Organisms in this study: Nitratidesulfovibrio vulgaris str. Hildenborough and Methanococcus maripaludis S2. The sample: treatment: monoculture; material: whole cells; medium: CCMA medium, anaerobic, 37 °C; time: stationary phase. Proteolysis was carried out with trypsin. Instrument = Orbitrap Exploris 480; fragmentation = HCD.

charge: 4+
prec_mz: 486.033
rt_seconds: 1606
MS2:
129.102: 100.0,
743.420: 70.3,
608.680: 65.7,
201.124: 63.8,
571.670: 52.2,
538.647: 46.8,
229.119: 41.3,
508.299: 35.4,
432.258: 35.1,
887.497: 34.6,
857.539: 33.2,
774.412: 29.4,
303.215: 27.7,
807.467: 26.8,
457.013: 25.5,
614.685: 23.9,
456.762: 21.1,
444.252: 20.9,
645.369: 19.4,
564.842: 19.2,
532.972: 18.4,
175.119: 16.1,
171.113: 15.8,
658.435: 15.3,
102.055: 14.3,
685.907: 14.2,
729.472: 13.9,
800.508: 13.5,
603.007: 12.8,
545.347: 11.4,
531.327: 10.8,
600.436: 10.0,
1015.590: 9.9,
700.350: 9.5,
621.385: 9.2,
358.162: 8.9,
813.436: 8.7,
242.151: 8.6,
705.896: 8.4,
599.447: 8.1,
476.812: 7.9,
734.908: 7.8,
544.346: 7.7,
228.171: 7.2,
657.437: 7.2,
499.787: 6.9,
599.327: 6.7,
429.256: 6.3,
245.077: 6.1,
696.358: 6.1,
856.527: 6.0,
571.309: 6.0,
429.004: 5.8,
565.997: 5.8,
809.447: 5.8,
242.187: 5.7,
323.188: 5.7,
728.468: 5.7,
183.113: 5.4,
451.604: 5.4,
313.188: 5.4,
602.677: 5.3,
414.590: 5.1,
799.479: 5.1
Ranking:
1) VEVKDELLKLENVEKR [tentative, 50%]
2) VEVKDEIIKLENVEKR [tentative, 50%]
These differ only by I and L, which have the same mass.
Annotated peaks (best match): 743.420 (y12^2); 201.124 (a2); 571.670 (y14^3); 538.647 (y13^3); 229.119 (b2); 508.299 (y8^2); 432.258 (y3); 887.497 (y7); 774.412 (y6); 303.215 (y2); 807.467 (y13^2); 614.685 (y15^3); 444.252 (y7^2); 645.369 (y5); 564.842 (y9^2); 175.119 (y1); 102.055 (immonium E); 685.907 (y11^2); 531.327 (y4); 1015.590 (y8); 700.350 (b6); 621.385 (y10^2); 358.162 (DEL internal); 813.436 (b7); 705.896 (b12^2); 734.908 (y12-NH3^2); 228.171 (VK internal); 499.787 (y8-NH3^2); 429.256 (y14^4 M+1); 245.077 (DE internal); 571.309 (b5); 429.004 (y14^4); 242.187 (LK internal); 323.188 (y5^2); 414.590 (y10^3)
Looks chimeric with: LGAAIINGLK [z=2] - 171.113 (b2); 242.151 (b3); 313.188 (b4); 544.346 (y5); 728.468 (y7); 856.527 (y9)